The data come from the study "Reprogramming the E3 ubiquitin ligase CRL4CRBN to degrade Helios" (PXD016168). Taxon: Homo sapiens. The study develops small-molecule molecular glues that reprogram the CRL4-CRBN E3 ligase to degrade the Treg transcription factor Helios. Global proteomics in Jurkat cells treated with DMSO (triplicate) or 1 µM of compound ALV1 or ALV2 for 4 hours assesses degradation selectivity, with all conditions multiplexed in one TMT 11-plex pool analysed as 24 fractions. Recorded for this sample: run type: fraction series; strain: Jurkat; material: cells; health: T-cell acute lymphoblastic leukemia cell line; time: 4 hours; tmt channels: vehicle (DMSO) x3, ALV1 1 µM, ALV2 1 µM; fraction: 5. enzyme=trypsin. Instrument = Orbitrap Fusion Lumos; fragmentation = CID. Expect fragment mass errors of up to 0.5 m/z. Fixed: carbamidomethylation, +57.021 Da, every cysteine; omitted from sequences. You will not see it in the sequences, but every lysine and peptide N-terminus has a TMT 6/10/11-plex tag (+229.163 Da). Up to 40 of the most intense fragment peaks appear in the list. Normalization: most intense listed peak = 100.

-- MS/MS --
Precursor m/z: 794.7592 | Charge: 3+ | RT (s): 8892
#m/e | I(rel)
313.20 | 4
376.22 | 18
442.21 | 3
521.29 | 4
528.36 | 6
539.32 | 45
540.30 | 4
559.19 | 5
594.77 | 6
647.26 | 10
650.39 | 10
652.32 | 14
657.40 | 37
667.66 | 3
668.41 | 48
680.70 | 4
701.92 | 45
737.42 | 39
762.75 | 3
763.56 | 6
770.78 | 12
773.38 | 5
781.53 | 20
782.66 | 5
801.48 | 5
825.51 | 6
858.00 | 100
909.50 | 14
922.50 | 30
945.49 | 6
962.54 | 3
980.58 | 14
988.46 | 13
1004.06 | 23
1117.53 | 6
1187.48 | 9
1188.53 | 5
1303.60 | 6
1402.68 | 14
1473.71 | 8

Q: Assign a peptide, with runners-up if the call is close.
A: NLAEPAYEADVAQLEYK 0.99

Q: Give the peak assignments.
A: 376.22 is y1 | 521.29 is y2-H2O | 528.36 is b3 | 539.32 is y2 | 559.19 is b8(2+) | 594.77 is b9(2+) | 650.39 is y3-H2O | 652.32 is b10(2+) | 657.40 is b4 | 668.41 is y3 | 701.92 is b11(2+) | 737.42 is b12(2+) | 763.56 is y4-H2O | 770.78 is y11-NH3(2+) or y11-H2O(2+) | 781.53 is y4 | 782.66 is y4 13C | 801.48 is b13(2+) | 825.51 is b6 | 858.00 is b14(2+) | 909.50 is y5 | 922.50 is b15(2+) | 962.54 is y6-H2O | 980.58 is y6 | 988.46 is b7 | 1004.06 is b16(2+) | 1117.53 is b8 | 1303.60 is b10 | 1402.68 is b11 | 1473.71 is b12

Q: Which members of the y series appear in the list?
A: y1, y2, y3, y4, y5 and y6.

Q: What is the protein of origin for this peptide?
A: Nardilysin (NRDC, O43847), residues 735 to 751.